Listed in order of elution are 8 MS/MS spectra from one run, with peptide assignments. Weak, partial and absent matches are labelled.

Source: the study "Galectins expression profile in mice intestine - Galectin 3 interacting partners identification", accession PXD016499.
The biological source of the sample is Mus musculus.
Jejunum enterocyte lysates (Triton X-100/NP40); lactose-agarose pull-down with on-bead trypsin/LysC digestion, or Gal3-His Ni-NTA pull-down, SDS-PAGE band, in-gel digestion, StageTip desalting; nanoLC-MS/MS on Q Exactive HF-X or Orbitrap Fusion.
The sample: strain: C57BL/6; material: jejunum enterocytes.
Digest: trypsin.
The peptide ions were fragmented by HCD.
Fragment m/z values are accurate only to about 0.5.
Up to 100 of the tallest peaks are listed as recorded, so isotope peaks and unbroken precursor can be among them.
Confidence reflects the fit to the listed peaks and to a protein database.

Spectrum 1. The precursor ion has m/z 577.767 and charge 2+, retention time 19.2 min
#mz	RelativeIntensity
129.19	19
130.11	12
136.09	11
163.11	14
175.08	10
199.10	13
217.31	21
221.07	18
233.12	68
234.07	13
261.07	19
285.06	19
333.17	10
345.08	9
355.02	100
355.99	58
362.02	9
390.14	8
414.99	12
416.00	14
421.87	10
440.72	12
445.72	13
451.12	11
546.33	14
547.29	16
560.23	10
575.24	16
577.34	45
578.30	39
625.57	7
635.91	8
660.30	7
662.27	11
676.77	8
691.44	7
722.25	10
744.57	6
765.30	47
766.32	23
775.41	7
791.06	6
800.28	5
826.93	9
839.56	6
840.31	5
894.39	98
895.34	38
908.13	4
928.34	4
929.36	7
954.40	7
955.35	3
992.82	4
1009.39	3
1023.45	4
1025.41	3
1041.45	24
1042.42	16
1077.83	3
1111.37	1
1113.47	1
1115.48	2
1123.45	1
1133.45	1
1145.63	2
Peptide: LFECSNQTGR (90%)
Organism: Mus musculus
Ions assigned:
* 175.08 = y1
* 333.17 = y3
* 575.24 = y5
* 662.27 = y6
* 765.30 = y7
* 894.39 = y8
* 1041.45 = y9
* 261.07 = b2
* 390.14 = b3
* 1023.45 = y9-H2O
* 233.12 = a2
* 766.32 = y7 13C
* 895.34 = y8 13C
* 1042.42 = y9 13C

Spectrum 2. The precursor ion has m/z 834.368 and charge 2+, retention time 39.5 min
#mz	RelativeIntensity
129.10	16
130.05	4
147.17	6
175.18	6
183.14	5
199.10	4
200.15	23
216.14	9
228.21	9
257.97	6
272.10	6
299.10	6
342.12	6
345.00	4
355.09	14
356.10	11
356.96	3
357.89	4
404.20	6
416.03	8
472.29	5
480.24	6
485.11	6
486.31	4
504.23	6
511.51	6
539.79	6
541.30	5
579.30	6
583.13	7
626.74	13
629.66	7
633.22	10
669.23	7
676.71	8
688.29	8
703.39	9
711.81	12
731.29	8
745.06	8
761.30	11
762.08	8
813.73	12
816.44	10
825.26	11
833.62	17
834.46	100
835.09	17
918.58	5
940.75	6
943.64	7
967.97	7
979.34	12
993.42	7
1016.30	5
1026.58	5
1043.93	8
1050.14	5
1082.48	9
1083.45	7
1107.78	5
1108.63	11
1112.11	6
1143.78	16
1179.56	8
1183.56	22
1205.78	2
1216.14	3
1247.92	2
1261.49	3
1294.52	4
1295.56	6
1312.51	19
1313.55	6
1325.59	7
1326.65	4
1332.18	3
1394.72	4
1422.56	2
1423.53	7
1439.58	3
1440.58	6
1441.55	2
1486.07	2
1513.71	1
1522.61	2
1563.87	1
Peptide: NIQETCMSQTGWNR (90%)
Organism: Mus musculus
Ions assigned:
* 175.18 = y1
* 633.22 = y5
* 761.30 = y6
* 979.34 = y8
* 1082.48 = y9
* 1183.56 = y10
* 1312.51 = y11
* 1440.58 = y12
* 228.21 = b2
* 485.11 = b4
* 272.10 = y2-NH3
* 1294.52 = y11-H2O
* 1295.56 = y11-NH3
* 1422.56 = y12-H2O
* 1423.53 = y12-NH3
* 200.15 = a2
* 825.26 = p-H2O 2+
* 1083.45 = y9 13C
* 1313.55 = y11 13C
* 1441.55 = y12 13C

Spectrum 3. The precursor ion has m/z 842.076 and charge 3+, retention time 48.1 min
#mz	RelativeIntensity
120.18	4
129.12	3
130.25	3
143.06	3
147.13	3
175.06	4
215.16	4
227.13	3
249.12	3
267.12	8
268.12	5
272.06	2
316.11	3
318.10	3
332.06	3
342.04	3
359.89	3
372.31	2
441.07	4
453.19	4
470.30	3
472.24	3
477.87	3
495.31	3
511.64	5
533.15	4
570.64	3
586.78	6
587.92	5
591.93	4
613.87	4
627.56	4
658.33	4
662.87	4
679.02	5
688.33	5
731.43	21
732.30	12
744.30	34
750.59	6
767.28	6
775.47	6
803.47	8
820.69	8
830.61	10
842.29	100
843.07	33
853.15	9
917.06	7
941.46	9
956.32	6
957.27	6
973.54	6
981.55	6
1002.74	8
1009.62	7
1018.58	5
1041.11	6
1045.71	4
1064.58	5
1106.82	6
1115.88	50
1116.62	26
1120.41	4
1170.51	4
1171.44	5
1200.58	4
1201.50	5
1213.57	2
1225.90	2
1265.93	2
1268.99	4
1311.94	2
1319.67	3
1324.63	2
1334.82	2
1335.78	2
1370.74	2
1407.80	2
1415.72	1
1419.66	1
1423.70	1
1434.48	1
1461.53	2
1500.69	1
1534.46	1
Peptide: FFPENSQGRHPYAYVPFSAGPR (99%)
Monoisotopic mass: 2523.2084 Da
Residues the ladder does not order: P3-E4, N5-R9, P11-Y12, V15-G20
Ions assigned:
* 175.06 = y1
* 272.06 = y2
* 830.61 = y8
* 1064.58 = y10
* 1324.63 = y12
* 662.87 = y12 2+
* 1461.53 = y13
* 1002.74 = y18 2+
* 1115.88 = y20 2+
* 744.30 = y20 3+
* 1200.58 = b10
* 511.64 = b13 3+
* 470.30 = y5-NH3
* 1106.82 = y20-H2O 2+
* 267.12 = a2
* 731.43 = y7 or y13 2+

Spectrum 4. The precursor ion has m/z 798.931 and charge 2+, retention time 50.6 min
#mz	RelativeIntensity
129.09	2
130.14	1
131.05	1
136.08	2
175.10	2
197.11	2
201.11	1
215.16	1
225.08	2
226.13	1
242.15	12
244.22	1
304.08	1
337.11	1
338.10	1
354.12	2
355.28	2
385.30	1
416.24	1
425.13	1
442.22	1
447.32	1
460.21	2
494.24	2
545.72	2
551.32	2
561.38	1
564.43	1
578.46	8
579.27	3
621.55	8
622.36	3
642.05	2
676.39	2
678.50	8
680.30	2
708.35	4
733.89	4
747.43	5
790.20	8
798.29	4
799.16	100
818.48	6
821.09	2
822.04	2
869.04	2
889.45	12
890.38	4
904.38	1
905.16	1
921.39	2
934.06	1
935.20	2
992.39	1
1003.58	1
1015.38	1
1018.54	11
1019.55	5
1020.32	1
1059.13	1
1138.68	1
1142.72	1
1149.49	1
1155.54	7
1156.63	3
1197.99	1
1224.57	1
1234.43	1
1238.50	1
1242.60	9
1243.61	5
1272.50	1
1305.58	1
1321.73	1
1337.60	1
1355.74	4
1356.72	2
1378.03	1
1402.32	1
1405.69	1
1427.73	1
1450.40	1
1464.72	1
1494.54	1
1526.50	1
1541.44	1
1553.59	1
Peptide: LQISHEAAACITALR (90%)
Organism: Mus musculus
Ions assigned:
* 175.10 = y1
* 460.21 = y4
* 676.39 = y6
* 747.43 = y7
* 818.48 = y8
* 889.45 = y9
* 1018.54 = y10
* 1155.54 = y11
* 578.46 = y11 2+
* 1242.60 = y12
* 1355.74 = y13
* 678.50 = y13 2+
* 242.15 = b2
* 355.28 = b3
* 442.22 = b4
* 579.27 = b5
* 708.35 = b6
* 921.39 = b9
* 1238.50 = b12
* 1138.68 = y11-NH3
* 1224.57 = y12-H2O
* 1337.60 = y13-H2O
* 225.08 = b2-NH3
* 337.11 = b3-H2O
* 338.10 = b3-NH3
* 425.13 = b4-NH3
* 561.38 = b5-H2O
* 904.38 = b9-NH3
* 1405.69 = b14-NH3
* 551.32 = a5
* 680.30 = a6
* 790.20 = p-H2O 2+
* 890.38 = y9 13C
* 1019.55 = y10 13C
* 1156.63 = y11 13C
* 1243.61 = y12 13C
* 1356.72 = y13 13C

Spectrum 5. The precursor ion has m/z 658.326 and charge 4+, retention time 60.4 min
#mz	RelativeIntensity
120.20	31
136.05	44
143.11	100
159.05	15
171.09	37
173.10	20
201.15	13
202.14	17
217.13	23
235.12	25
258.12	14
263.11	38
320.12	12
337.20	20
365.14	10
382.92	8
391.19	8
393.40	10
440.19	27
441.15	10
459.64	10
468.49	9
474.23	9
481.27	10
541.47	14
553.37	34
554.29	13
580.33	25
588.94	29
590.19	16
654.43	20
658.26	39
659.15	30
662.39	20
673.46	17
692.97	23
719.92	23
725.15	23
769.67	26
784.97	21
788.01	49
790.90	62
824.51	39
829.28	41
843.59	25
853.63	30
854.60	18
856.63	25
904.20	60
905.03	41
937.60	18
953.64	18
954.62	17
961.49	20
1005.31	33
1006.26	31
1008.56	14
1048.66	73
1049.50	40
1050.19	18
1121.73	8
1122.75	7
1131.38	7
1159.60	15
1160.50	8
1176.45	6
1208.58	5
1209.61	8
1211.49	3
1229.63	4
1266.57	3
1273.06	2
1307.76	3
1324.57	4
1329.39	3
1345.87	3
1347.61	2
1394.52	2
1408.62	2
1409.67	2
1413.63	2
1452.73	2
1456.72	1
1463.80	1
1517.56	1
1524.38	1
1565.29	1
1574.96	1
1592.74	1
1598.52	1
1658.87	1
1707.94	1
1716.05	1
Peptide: AVSGGYSCVTMGGDHSLAIGTIIGHAR (90%)
Organism: Mus musculus
Ions assigned:
* 440.19 = y4
* 553.37 = y5
* 824.51 = y8
* 937.60 = y9
* 1008.56 = y10
* 1121.73 = y11
* 1345.87 = y13
* 673.46 = y13 2+
* 1574.96 = y16
* 788.01 = y16 2+
* 853.63 = y17 2+
* 953.64 = y19 2+
* 1005.31 = y20 2+
* 1048.66 = y21 2+
* 171.09 = b2
* 258.12 = b3
* 365.14 = y3-H2O
* 143.11 = a2
* 904.20 = y18 2+ or b19 2+
* 136.05 = immonium Y
* 441.15 = y4 13C
* 554.29 = y5 13C
* 1122.75 = y11 13C

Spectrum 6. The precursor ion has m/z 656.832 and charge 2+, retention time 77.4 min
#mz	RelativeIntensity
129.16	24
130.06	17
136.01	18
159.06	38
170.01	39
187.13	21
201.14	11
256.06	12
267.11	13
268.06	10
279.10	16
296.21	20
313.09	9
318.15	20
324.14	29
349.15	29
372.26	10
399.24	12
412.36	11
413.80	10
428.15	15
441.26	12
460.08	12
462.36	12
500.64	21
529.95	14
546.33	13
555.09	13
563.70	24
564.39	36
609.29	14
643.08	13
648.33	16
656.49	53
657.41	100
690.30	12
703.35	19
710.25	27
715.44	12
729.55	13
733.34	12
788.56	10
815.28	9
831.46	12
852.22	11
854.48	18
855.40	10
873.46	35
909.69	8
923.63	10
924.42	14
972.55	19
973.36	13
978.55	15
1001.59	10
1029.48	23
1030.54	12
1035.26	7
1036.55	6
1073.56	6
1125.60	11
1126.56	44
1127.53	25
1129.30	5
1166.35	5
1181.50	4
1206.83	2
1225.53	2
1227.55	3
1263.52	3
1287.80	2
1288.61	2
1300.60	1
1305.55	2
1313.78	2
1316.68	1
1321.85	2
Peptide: WPGVYTFLSDK (99%)
Monoisotopic mass: 1311.6499 Da
Organism: Mus musculus
Residues the ladder does not order: S9-K11
Ions assigned:
* 349.15 = y3
* 462.36 = y4
* 609.29 = y5
* 710.25 = y6
* 873.46 = y7
* 972.55 = y8
* 1029.48 = y9
* 1126.56 = y10
* 563.70 = y10 2+
* 129.16 = y1-H2O
* 267.11 = b2-NH3
* 256.06 = a2
* 313.09 = a3
* 136.01 = immonium Y
* 973.36 = y8 13C
* 1030.54 = y9 13C
* 1127.53 = y10 13C

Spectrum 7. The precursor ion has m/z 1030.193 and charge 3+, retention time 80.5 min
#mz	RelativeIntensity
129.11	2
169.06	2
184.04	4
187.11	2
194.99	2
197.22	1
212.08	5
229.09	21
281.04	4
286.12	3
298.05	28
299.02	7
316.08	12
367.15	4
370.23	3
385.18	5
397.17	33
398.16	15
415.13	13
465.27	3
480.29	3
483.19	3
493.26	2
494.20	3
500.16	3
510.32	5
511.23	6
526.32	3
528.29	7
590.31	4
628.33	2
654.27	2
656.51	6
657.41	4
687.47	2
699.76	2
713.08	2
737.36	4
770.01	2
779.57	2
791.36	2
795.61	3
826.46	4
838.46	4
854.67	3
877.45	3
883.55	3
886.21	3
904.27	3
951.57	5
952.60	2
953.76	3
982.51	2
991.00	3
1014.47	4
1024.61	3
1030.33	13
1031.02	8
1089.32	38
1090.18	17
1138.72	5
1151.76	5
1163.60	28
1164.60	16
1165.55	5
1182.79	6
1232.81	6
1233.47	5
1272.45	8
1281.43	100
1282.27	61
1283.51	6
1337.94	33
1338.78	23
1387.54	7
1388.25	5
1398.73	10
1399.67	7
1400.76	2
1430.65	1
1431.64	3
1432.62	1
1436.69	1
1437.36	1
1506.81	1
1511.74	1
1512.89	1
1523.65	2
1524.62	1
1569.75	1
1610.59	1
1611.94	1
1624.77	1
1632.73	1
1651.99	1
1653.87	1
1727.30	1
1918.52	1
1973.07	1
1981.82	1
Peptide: NNSVLPTSVPVTLDKSSADPDLTFSQDLK (99%)
Monoisotopic mass: 3087.5612 Da
Organism: Mus musculus
Residues the ladder does not order: T7-S8, P10-V11, T12-D14, K15-S16, S17-D19, P20-D21, S25-K29
Ions assigned:
* 590.31 = y5
* 737.36 = y6
* 838.46 = y7
* 951.57 = y8
* 1163.60 = y10
* 1436.69 = y13
* 826.46 = y15 2+
* 991.00 = y18 2+
* 1089.32 = y20 2+
* 1138.72 = y21 2+
* 1232.81 = y23 2+
* 1281.43 = y24 2+
* 1337.94 = y25 2+
* 229.09 = b2
* 316.08 = b3
* 415.13 = b4
* 528.29 = b5
* 212.08 = b2-NH3
* 298.05 = b3-H2O
* 397.17 = b4-H2O
* 510.32 = b5-H2O
* 511.23 = b5-NH3
* 952.60 = y8 13C
* 1164.60 = y10 13C

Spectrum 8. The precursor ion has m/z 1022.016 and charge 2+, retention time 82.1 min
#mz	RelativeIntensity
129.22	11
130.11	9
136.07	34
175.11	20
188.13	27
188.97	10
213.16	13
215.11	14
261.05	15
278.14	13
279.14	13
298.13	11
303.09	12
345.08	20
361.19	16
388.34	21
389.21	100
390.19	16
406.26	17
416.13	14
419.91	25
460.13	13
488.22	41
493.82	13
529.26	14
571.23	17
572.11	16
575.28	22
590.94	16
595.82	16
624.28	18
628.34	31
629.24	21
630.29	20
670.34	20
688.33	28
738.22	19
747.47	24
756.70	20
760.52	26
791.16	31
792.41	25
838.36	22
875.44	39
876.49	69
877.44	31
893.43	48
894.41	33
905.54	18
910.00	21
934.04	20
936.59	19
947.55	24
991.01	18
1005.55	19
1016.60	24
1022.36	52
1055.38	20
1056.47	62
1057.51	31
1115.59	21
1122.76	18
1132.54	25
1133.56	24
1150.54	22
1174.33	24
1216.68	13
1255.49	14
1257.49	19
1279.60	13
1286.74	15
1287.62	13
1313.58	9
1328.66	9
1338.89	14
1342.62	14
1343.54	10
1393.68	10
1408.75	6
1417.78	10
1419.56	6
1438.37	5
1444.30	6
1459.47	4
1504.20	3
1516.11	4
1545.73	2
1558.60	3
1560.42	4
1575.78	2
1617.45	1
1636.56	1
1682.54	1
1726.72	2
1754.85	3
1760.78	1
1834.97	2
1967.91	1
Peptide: FMM[+15.9949]GTFPGCLADQIVLKR (60%) / FM[+15.9949]MGTFPGCLADQIVLKR (25%)
Localization is not certain.
Organism: Mus musculus
Ions assigned (first sequence):
* 175.11 = y1
* 303.09 = y2
* 416.13 = y3
* 628.34 = y5
* 756.70 = y6
* 261.05 = b2-H2O